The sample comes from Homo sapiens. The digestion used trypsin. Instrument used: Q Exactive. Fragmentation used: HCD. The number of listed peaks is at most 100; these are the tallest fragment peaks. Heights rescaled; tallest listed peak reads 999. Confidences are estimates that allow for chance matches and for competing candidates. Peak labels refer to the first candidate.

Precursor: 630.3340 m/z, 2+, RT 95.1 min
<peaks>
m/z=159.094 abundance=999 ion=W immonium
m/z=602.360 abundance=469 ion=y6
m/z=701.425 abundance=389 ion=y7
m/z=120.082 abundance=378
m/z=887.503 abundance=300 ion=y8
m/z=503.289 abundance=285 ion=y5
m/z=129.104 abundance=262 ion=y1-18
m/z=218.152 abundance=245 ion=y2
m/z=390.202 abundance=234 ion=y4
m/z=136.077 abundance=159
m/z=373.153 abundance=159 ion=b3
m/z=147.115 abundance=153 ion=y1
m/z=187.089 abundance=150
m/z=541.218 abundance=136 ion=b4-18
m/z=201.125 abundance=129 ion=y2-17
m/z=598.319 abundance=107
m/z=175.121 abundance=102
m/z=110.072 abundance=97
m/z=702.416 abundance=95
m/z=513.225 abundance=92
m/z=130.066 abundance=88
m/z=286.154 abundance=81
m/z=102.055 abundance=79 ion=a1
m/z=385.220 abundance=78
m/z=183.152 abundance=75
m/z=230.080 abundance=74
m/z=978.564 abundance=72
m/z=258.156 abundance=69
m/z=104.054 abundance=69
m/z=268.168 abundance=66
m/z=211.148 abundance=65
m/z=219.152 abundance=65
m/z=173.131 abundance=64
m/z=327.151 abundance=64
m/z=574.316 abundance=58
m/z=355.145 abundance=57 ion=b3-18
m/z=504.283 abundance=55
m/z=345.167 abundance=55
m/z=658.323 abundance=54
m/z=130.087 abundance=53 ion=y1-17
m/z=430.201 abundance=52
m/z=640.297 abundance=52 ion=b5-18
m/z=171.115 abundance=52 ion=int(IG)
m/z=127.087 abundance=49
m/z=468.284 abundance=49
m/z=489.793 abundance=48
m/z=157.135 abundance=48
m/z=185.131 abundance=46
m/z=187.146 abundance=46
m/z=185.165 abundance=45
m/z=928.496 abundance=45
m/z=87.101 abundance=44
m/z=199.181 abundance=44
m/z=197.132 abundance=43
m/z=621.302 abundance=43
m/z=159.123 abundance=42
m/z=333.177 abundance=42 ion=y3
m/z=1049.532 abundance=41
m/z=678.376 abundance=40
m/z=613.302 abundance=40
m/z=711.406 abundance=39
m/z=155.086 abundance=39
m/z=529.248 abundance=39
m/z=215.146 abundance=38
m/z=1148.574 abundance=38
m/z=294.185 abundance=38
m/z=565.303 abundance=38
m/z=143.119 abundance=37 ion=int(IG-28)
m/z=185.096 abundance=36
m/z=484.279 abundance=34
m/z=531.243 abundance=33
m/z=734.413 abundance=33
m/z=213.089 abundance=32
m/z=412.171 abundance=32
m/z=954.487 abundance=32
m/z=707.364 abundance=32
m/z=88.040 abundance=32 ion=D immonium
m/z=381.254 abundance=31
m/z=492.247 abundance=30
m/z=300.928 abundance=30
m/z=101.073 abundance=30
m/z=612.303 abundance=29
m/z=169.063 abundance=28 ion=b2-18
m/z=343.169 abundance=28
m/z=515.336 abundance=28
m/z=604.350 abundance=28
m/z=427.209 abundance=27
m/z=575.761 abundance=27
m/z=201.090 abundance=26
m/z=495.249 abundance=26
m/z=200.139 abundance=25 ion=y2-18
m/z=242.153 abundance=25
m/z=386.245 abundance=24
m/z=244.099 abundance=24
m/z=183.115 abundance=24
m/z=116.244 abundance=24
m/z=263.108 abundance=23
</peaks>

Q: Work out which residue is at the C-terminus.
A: Lysine [K].

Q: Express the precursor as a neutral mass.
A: Using (m/z − 1.00728) × 2, the mass is 1258.653 Da.

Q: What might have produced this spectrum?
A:
* EGWWVVIGDAK | 99%

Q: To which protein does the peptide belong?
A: U5 small nuclear ribonucleoprotein 200 kDa helicase (SNRNP200, O75643), residues 2062 to 2072.

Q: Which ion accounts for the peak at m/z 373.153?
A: The peak at m/z 373.153 comes from b3, that is, the first 3 residues (EGW), charge 1+.